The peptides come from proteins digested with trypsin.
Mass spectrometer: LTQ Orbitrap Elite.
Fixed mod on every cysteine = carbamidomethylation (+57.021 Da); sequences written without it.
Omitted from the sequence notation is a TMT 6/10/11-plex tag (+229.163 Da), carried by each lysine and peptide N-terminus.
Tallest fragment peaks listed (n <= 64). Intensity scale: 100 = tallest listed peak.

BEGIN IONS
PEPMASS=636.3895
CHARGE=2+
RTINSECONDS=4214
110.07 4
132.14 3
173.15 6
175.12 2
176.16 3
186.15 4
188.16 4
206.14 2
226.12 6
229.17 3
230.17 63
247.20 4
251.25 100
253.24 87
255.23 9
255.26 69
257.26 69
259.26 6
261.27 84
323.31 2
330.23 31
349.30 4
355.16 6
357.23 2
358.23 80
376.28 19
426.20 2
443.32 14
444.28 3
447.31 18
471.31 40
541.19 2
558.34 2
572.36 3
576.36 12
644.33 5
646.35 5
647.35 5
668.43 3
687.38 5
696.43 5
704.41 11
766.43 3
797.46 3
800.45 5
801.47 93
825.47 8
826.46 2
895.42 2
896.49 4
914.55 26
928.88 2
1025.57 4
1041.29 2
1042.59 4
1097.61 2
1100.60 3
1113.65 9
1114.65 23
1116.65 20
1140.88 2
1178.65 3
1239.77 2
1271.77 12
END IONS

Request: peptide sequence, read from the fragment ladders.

With m/z 636.3895 and charge 2+, the precursor has a neutral mass of 1270.764 Da.

y series, C-terminal residue first, counted from water plus a proton (19.018):
y1 376.28: +357.26 = K(+229.16)
y2 447.31: +71.03 = A
y3 576.36: +129.05 = E
y4 704.41: +128.05 = Q
y5 801.47: +97.06 = P
y6 914.55: +113.08 = L/I
From the final y ion to the whole peptide (MH+): 357.22 = Q with the terminal +229.16

Starting from a proton (1.007), the b series reads from the N-terminus:
b1 358.23: +357.22 = Q with the terminal +229.16
b2 471.31: +113.08 = L/I
b4 696.43: +225.12 = maybe P + Q; order not shown
b5 825.47: +129.04 = E
Beyond the last b ion, up to the whole peptide (MH+, less water): 428.29 = maybe A + K(+229.16); order not shown

Result: QLPQEAK, 1270.765 Da (calculated). Caveat: nothing in these steps tells L from I.

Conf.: high, 99%
Explained peaks: 230.17 = intact tag | 330.23 = a(1) | 355.16 = int. PQE | 358.23 = b(1) | 376.28 = y(1) | 426.20 = int. PQEA | 443.32 = a(2) | 447.31 = y(2) | 471.31 = b(2) | 558.34 = y(3)-H2O | 576.36 = y(3) | 668.43 = a(4) | 687.38 = y(4)-NH3 | 696.43 = b(4) | 704.41 = y(4) | 801.47 = y(5) | 825.47 = b(5) | 914.55 = y(6) | 1271.77 = precursor